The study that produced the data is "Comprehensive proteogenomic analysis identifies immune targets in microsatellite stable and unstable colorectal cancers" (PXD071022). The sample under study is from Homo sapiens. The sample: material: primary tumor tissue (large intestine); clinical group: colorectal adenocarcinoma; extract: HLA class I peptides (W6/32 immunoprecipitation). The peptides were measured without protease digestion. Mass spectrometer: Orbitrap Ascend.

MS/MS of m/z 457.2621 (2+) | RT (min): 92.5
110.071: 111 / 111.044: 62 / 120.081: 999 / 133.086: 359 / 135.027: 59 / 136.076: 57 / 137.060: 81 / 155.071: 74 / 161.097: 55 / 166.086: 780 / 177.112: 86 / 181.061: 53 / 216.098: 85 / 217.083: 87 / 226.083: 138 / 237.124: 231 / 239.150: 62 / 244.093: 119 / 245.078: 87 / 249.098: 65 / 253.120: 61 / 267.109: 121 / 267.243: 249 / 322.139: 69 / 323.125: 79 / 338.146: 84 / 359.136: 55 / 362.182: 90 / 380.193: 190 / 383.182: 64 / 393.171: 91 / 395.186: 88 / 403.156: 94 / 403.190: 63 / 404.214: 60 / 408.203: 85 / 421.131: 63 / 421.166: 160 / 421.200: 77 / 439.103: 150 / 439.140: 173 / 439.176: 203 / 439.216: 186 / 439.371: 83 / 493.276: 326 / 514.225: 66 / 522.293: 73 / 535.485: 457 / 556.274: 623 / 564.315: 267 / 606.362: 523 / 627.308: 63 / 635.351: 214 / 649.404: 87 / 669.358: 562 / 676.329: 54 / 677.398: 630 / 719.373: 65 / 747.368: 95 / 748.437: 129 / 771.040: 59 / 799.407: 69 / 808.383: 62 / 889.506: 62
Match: HEIILAAF
Confidence: confident
Modifications: none
Formula: C44H68N10O11
Calculated mass: 912.5069 Da
Precursor error: +3.0 ppm
Cleavages seen: 6 of 7
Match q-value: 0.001
Source protein: Formin-like protein 3 (FMNL3, Q8IVF7)
Residues: 283-290
Order not fixed by the main ion series: H1-E2
Fragment annotation: imm F (120.08), y1 (166.09), b6 (677.40), b5 (606.36), b4 (493.28), y2 (237.12), b3 (380.19), b7 (748.44), b2 (267.11), imm H (110.07), b3-H2O (362.18), a6 (649.40), b2-H2O (249.10)